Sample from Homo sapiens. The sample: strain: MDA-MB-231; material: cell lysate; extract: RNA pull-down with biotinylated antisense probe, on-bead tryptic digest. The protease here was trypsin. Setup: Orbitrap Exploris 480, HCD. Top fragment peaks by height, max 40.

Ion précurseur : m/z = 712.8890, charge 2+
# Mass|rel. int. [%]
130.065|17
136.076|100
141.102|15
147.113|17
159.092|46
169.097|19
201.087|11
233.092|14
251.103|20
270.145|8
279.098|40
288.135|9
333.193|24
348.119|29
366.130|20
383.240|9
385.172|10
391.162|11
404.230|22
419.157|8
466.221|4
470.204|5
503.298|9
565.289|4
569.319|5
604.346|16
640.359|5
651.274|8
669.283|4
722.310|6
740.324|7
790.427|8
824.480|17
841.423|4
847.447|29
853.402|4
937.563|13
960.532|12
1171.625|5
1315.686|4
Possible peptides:
1. AETWLLAAWHVK - 0.99
Theoretical neutral mass: 1423.7612 Da
Share of listed intensity explained: 25%
Cleavages seen: 7 of 11
Protein: RecQ-mediated genome instability protein 1 (RMI1, Q9H9A7)
Residues: 10-21
Neutral mass: 1423.763 Da
Residues the ladder does not order: A1-E2, T3-W4, L6-A7, H10-V11
Identified fragments: 147.113 -> y_1; 383.240 -> y_3; 569.319 -> y_4; 640.359 -> y_5; 824.480 -> y_7; 937.563 -> y_8; 201.087 -> b_2; 404.230 -> y_7-17^2; 470.204 -> b_4-18; 466.221 -> internal AAWH; 159.092 -> Imm-W